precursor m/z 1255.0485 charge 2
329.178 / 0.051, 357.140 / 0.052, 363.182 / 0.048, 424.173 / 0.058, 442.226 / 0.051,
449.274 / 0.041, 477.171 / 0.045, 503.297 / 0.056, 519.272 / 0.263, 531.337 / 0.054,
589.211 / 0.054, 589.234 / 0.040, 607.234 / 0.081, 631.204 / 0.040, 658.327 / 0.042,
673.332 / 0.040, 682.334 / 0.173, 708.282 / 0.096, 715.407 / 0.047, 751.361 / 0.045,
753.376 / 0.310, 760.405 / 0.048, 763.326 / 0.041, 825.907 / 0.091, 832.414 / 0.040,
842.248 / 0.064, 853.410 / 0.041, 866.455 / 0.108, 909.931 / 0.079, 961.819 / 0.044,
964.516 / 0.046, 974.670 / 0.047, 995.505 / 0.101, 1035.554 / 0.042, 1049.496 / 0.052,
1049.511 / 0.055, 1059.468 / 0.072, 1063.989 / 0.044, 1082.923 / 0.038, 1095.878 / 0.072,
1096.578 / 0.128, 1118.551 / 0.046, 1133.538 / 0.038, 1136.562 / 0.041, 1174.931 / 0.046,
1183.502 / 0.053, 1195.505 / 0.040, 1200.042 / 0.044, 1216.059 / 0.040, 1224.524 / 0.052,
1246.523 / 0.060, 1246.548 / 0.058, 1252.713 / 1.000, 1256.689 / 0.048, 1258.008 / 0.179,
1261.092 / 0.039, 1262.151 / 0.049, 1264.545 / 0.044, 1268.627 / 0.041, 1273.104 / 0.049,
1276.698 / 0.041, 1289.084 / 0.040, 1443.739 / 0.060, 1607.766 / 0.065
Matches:
1. DEFTNTC[Trioxidation]PSDKEVEIAYSDVAK (0.40)
Precursor neutral mass: 2508.082 Da
Fragment annotation: 519.27 y5; 589.23 b5-H2O; 607.23 b5; 682.33 y6; 708.28 b6; 753.38 y7; 825.91 y15²⁺; 842.25 b7-NH3; 866.46 y8; 995.51 y9; 1059.47 y19²⁺; 1246.55 prec-NH3²⁺

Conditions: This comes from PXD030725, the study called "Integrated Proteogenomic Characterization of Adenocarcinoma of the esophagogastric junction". This sample is of Homo sapiens origin. Tissue ground under liquid nitrogen, lysed, TCA precipitated, trypsin digested; phosphopeptides enriched by IMAC; nanoElute reversed-phase gradient, timsTOF Pro in PASEF mode. Recorded for this sample: material: esophagogastric junction tissue. Protein cleavage by trypsin.